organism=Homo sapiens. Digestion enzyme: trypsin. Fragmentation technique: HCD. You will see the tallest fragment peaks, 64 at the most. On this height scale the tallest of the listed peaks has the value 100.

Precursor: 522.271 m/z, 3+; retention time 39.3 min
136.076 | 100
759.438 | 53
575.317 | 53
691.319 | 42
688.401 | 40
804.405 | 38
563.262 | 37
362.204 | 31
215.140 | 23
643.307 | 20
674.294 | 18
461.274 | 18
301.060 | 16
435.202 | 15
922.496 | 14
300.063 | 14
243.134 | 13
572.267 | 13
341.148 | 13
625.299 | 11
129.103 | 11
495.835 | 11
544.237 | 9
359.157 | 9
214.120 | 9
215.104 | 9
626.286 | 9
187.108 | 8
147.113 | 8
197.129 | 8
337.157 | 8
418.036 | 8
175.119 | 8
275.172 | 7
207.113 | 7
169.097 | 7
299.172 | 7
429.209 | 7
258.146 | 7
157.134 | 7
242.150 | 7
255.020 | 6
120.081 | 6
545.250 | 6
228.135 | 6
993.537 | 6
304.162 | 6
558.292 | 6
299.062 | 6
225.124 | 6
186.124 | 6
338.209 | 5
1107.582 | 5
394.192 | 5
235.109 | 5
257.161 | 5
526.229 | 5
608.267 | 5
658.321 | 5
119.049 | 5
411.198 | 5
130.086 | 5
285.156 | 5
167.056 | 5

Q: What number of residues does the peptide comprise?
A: The peptide is 15 residues long.

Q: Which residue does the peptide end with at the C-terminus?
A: Lysine (K)

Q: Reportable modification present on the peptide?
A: No reportable modification.

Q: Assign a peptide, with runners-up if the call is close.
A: VDGSVNAYAINVSQK
Confidence: firm

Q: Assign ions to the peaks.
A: 136.076 [imm. Y]; 759.438 [y7]; 575.317 [y5]; 688.401 [y6]; 362.204 [y3]; 643.307 [b7]; 461.274 [y4]; 922.496 [y8]; 572.267 [b6]; 341.148 [b4-H2O]; 625.299 [b7-H2O]; 129.103 [y1-H2O]; 359.157 [b4]; 214.120 [int(VN)]; 215.104 [b2]; 626.286 [b7-NH3]; 187.108 [a2]; 147.113 [y1]; 275.172 [y2]; 207.113 [int(AY-CO)]; 299.172 [int(AIN)]; 429.209 [int(NVSQ)]; 258.146 [y2-NH3]; 228.135 [int(IN)]; 993.537 [y9]; 558.292 [y5-NH3]; 186.124 [int(VN-CO)]; 1107.582 [y10]; 235.109 [int(AY)]; 257.161 [y2-H2O]; 130.086 [y1-NH3]; 285.156 [int(VNA)]